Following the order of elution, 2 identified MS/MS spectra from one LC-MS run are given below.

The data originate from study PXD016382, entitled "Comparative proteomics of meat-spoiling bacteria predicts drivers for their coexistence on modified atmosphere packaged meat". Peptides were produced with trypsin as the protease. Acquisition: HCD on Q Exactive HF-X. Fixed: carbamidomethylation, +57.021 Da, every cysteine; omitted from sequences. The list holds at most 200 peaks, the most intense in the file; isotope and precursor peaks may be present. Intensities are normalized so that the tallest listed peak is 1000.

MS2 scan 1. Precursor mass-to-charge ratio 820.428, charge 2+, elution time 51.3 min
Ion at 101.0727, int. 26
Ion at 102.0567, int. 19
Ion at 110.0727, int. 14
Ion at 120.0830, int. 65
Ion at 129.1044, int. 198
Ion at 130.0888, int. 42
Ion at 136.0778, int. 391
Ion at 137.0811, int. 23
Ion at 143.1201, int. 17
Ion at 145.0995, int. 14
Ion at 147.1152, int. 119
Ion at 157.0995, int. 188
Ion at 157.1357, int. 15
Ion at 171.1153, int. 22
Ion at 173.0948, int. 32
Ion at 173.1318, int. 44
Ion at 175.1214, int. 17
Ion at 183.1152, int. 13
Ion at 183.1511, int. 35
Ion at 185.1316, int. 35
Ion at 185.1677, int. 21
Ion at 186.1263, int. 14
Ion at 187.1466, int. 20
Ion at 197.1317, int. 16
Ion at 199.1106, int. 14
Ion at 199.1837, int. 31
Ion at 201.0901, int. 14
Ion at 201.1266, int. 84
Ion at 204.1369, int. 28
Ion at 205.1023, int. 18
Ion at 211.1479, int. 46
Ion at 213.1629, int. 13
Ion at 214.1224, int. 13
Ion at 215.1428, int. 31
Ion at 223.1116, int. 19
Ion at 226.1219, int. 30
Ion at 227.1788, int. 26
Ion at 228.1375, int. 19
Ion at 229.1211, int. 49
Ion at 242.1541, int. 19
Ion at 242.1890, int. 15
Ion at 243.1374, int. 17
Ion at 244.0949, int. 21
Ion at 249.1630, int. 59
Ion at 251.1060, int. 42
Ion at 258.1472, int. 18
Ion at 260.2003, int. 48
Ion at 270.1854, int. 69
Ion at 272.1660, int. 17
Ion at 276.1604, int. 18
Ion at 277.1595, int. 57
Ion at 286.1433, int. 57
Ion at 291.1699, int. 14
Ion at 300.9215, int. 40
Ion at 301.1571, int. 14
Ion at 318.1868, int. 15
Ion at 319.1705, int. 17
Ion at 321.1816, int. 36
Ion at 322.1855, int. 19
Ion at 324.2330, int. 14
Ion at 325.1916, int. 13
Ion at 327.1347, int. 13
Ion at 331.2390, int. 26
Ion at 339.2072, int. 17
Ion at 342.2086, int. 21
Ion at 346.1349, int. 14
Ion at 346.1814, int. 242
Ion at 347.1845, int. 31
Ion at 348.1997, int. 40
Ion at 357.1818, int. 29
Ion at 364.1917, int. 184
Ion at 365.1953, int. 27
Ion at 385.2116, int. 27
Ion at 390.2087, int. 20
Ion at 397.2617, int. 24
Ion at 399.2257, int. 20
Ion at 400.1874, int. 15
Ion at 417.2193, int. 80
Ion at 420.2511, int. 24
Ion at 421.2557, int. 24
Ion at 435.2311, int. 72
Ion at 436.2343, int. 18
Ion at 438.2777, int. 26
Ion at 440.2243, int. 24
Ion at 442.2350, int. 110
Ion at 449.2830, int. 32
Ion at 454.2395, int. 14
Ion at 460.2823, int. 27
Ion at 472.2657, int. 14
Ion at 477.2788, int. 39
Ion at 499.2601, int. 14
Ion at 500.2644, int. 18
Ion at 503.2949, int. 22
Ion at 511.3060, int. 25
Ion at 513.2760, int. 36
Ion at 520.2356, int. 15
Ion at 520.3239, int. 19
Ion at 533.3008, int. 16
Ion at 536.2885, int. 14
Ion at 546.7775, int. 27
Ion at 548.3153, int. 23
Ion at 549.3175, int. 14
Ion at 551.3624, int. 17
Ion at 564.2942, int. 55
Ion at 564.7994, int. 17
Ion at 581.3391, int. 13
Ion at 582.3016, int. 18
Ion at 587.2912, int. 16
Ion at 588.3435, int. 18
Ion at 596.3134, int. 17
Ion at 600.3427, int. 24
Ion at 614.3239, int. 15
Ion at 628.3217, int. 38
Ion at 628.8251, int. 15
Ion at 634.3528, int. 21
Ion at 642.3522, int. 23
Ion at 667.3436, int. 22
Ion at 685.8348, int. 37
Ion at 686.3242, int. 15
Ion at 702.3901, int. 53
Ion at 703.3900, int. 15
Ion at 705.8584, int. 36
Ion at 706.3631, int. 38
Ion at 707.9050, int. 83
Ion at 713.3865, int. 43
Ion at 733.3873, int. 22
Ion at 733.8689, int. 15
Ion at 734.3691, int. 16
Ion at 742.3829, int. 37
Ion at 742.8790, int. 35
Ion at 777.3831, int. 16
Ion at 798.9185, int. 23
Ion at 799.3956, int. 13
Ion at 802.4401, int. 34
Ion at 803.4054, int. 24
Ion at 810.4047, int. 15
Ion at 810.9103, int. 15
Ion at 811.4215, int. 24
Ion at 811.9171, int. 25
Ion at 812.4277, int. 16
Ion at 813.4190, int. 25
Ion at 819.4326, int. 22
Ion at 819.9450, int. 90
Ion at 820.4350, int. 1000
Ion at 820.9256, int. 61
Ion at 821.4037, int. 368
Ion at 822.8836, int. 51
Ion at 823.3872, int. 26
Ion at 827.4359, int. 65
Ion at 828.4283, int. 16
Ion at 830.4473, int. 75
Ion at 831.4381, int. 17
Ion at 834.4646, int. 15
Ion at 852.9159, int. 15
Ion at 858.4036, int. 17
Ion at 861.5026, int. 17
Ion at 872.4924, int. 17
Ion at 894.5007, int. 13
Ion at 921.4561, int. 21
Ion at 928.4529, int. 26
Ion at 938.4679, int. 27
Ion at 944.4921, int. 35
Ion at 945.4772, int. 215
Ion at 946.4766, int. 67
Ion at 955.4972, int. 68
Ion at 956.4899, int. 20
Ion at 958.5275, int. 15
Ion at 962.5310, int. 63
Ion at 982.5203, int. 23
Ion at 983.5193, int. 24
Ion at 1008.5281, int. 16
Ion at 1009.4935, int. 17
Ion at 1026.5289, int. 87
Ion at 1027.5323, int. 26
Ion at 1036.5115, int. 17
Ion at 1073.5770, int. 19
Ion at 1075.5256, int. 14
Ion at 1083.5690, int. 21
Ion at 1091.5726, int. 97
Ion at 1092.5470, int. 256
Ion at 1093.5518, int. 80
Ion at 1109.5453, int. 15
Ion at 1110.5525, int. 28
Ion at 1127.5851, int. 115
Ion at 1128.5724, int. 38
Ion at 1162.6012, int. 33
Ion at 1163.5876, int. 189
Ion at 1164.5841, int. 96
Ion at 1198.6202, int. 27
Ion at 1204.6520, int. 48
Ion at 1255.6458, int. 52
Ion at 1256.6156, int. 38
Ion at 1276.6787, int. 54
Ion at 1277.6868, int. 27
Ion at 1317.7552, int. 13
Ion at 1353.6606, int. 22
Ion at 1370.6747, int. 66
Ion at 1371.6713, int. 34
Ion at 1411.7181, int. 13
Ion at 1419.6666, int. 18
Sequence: [Carbamyl]-IIDGATAQNAMNHIK
Probability correct: 85%
Calculated mass: 1638.8148 Da
Matched intensity: 24%
Residues whose order the peaks leave open: none
Assignments:
  147.12 y1
  260.20 y2
  397.26 y3
  511.31 y4
  642.35 y5
  713.39 y6
  827.44 y7
  955.50 y8
  1026.53 y9
  1127.59 y10
  564.29 y10++
  1198.62 y11
  1255.65 y12
  628.32 y12++
  1370.67 y13
  685.83 y13++
  742.38 y14++
  157.10 b1
  270.19 b2
  385.21 b3
  442.24 b4
  513.28 b5
  614.32 b6
  813.42 b8
  130.09 y1-NH3
  810.40 y7-NH3
  938.47 y8-NH3
  1009.49 y9-NH3
  1110.55 y10-NH3
  1353.66 y13-NH3
  733.39 y14-H2O++
  733.87 y14-NH3++
  596.31 b6-H2O
  667.34 b7-H2O
  129.10 a1
  242.19 a2
  811.42 precursor-H2O++
  244.09 int(DGA)
  286.14 int(IDG)
  301.16 int(TAQ)
  357.18 int(IDGA)
  101.07 immonium Q
  110.07 immonium H
  564.80 y10++ isotope
  628.83 y12++ isotope
  734.37 y14-NH3++ isotope
  742.88 y14++ isotope
  811.92 precursor-H2O++ isotope
  1027.53 y9 isotope
  1371.67 y13 isotope

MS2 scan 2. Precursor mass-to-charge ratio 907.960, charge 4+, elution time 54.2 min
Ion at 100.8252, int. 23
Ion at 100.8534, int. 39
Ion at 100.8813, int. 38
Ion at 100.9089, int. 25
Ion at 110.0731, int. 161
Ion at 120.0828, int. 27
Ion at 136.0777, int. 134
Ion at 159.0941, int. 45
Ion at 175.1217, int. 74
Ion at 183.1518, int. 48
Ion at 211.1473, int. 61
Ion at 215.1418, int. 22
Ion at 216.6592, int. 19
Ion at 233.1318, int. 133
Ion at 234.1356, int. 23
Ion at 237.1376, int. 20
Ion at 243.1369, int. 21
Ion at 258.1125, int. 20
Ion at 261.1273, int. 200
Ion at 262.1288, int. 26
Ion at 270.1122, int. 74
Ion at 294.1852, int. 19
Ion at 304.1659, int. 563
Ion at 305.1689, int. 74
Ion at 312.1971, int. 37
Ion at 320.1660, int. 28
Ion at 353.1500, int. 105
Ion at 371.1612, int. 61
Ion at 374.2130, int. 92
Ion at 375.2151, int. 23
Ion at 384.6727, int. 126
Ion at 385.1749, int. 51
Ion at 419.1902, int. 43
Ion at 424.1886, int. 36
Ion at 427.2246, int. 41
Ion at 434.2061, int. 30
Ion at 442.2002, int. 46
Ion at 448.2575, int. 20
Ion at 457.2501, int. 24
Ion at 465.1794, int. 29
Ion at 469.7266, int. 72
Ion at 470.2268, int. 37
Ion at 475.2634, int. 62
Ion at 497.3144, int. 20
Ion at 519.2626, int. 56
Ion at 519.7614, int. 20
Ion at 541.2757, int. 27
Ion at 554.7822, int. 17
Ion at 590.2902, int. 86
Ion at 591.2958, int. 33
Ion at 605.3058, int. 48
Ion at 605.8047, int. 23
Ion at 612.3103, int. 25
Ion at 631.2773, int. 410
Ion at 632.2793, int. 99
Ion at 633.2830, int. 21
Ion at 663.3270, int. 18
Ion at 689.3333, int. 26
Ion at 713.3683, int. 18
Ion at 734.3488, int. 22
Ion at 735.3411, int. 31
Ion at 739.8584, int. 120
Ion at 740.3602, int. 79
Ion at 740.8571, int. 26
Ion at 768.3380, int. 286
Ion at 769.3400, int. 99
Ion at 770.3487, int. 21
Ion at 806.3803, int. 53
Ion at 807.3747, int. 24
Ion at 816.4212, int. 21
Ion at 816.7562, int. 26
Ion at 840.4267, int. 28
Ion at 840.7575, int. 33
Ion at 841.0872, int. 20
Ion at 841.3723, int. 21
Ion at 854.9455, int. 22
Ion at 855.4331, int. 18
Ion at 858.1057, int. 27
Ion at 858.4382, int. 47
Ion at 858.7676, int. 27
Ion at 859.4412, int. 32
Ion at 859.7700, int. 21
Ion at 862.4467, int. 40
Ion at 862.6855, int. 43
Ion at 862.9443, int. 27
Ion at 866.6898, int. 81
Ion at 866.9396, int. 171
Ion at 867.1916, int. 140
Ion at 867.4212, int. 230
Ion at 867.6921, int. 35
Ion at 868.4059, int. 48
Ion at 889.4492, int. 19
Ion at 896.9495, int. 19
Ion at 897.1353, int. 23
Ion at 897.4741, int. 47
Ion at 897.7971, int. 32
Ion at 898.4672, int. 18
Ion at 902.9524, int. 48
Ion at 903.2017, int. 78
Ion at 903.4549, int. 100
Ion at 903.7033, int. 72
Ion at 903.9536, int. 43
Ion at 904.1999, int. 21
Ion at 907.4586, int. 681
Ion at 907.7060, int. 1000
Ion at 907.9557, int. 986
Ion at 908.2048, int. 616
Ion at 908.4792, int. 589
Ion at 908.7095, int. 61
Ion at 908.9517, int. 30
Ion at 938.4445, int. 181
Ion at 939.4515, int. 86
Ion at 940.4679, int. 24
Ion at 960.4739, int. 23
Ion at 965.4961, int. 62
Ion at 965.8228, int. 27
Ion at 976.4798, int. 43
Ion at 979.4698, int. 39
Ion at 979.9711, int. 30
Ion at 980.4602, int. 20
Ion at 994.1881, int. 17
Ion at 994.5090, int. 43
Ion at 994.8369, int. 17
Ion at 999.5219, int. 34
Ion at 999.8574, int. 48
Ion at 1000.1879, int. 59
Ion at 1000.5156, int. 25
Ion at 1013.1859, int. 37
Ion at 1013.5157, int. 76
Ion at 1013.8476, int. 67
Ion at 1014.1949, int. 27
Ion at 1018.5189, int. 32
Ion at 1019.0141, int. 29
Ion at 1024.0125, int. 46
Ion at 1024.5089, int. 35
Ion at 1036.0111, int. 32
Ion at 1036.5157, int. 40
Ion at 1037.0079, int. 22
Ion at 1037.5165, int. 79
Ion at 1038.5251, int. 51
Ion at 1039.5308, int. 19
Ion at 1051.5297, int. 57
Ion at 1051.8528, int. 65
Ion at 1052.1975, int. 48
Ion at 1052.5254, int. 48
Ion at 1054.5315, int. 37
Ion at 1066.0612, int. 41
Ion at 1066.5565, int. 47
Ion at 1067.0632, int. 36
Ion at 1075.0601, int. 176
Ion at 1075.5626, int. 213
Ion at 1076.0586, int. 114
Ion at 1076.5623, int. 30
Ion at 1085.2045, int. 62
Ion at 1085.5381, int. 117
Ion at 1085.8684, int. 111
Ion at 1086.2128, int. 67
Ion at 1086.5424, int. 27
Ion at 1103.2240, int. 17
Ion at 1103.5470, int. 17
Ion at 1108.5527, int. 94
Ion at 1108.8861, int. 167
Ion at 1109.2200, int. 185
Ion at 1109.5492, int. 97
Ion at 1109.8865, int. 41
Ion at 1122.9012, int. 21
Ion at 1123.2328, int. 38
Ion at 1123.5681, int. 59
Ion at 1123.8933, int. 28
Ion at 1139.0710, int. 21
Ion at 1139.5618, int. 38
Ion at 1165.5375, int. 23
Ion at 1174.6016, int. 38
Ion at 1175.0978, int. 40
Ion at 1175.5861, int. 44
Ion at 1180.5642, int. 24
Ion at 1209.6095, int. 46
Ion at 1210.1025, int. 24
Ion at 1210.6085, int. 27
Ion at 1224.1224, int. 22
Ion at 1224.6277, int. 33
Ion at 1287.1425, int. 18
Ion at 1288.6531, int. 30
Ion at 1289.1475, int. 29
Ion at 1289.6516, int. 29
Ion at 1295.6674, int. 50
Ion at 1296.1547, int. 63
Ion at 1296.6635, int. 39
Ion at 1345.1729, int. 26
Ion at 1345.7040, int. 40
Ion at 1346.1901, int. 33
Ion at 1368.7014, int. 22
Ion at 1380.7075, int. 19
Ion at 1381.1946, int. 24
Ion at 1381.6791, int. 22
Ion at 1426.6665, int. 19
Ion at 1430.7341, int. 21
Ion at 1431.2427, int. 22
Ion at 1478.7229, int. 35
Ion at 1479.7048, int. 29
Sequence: YPLTDGSGFLEVATTRPETIPGDTAVAVHPDDER at M+2
Probability correct: 98%
Calculated mass: 3625.7536 Da
Matched intensity: 74%
Residues whose order the peaks leave open: G6-S7, G8-F9, T14-R16, P17-T19, P21-D23, P30-D31
Assignments:
  175.12 y1
  304.17 y2
  419.19 y3
  631.28 y5
  768.34 y6
  384.67 y6++
  434.21 y7++
  938.44 y8
  469.73 y8++
  1037.52 y9
  519.26 y9++
  1108.55 y10
  554.78 y10++
  1209.61 y11
  605.31 y11++
  1478.72 y14
  739.86 y14++
  1139.07 y21++
  1174.60 y22++
  1224.12 y23++
  816.42 y23+++
  1288.65 y24++
  897.14 y25+++
  1013.19 y29+++
  1085.20 y31+++
  1122.90 y32+++
  866.69 y33++++
  261.13 b2
  374.21 b3
  475.26 b4
  590.29 b5
  734.35 b7
  1051.53 b10
  1180.56 b11
  854.95 b16++
  1018.52 b19++
  1075.06 b20++
  1295.67 b25++
  1380.71 b27++
  999.52 b29+++
  457.25 b4-H2O
  1066.06 b20-H2O++
  1287.14 b25-NH3++
  233.13 a2
  902.95 precursor-H2O++++
  903.20 precursor-NH3++++
  907.46 precursor++++
  183.15 int(PL-CO)
  211.15 int(PL)
  215.14 int(LT)
  237.14 int(VH)
  243.14 int(LE)
  270.11 int(PGD)
  294.19 int(PLT-H2O)
  312.20 int(PLT)
  371.16 int(PGDT)
  427.22 int(PLTD)
  442.20 int(PGDTA)
  465.18 int(HPDD)
  110.07 immonium H
  120.08 immonium F
  136.08 immonium Y
  234.14 a2 isotope
  262.13 b2 isotope
  305.17 y2 isotope
  375.22 b3 isotope
  385.17 y6++ isotope
  470.23 y8++ isotope
  519.76 y9++ isotope
  591.30 b5 isotope
  605.80 y11++ isotope
  632.28 y5 isotope
  633.28 y5 2nd isotope
  740.36 y14++ isotope
  740.86 y14++ 2nd isotope
  769.34 y6 isotope
  770.35 y6 2nd isotope
  816.76 y23+++ isotope
  866.94 y33++++ isotope
  867.19 y33++++ 2nd isotope
  897.47 y25+++ isotope
  903.45 precursor-NH3++++ isotope
  903.70 precursor-NH3++++ 2nd isotope
  903.95 precursor-NH3++++ 3rd isotope
  907.71 precursor++++ isotope
  907.96 precursor++++ 2nd isotope
  908.20 precursor++++ 3rd isotope
  939.45 y8 isotope
  999.86 b29+++ isotope
  1000.19 b29+++ 2nd isotope
  1000.52 b29+++ 3rd isotope
  1013.52 y29+++ isotope
  1013.85 y29+++ 2nd isotope
  1019.01 b19++ isotope
  1038.53 y9 isotope
  1039.53 y9 2nd isotope
  1052.53 b10 isotope
  1066.56 b20-H2O++ isotope
  1067.06 b20-H2O++ 2nd isotope
  1075.56 b20++ isotope
  1076.06 b20++ 2nd isotope
  1076.56 b20++ 3rd isotope
  1085.54 y31+++ isotope
  1085.87 y31+++ 2nd isotope
  1109.55 y10 isotope
  1123.23 y32+++ isotope
  1123.57 y32+++ 2nd isotope
  1123.89 y32+++ 3rd isotope
  1175.10 y22++ isotope
  1210.61 y11 isotope
  1224.63 y23++ isotope
  1289.15 y24++ isotope
  1289.65 y24++ 2nd isotope